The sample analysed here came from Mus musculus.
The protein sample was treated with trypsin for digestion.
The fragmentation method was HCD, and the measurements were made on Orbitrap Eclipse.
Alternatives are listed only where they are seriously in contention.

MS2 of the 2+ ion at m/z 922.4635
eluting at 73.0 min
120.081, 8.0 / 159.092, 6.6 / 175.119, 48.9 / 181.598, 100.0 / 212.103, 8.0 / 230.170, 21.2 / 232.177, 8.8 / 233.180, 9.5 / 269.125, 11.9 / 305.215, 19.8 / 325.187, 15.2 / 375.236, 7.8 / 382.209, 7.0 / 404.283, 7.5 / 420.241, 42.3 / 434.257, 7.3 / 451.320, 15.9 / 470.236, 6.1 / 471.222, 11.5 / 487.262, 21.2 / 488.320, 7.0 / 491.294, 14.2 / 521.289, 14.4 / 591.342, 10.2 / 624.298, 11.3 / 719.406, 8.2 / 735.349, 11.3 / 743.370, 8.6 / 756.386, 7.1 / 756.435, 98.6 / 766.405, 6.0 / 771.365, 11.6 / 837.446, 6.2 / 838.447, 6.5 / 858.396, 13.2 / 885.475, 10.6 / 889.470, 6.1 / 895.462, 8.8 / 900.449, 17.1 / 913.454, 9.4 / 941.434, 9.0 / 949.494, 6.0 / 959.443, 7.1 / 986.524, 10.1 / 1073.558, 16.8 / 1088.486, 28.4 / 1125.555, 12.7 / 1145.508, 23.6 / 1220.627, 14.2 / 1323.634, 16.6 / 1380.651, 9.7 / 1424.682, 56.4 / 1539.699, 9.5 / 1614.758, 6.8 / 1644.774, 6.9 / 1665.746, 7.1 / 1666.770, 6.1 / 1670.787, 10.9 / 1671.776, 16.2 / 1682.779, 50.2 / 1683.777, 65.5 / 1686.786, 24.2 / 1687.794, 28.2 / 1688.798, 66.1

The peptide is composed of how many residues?
It contains 14 residues.

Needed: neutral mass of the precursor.
With 1.00728 as the proton mass, (m/z − 1.00728) × 2 = 1842.912 Da.

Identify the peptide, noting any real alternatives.
[+304.2071]-DTCFSTEGPNLVTR - very strong, 99%

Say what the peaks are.
120.081 → immonium F
175.119 → y1
269.125 → int GPN
305.215 → whole tag
325.187 → int PNL
375.236 → y3
382.209 → int GPNL
420.241 → b1
488.320 → y4
521.289 → b2
624.298 → b3
743.370 → a4
756.435 → y7
771.365 → b4
858.396 → b5
885.475 → y8
913.454 → p-H2O++
941.434 → b6-H2O
959.443 → b6
986.524 → y9
1073.558 → y10
1088.486 → b7
1145.508 → b8
1220.627 → y11
1323.634 → y12
1424.682 → y13